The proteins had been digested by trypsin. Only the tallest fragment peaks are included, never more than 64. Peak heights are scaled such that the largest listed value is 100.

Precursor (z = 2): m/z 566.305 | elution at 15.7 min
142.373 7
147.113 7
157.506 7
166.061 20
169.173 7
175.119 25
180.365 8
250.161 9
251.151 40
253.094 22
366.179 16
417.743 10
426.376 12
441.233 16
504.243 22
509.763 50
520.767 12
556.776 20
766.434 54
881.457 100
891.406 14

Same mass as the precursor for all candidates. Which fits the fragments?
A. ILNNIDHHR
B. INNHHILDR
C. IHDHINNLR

It is C, IHDHINNLR. How many b and y ions does each candidate match? 2 for A, 2 for B and 7 for C.

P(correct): 95%
Assigned peaks: 881.457 is y7 | 766.434 is y6 | 509.763 is y8 2+ | 251.151 is b2 | 175.119 is y1 | 253.094 is int HD | 366.179 is b3 | 441.233 is y7 2+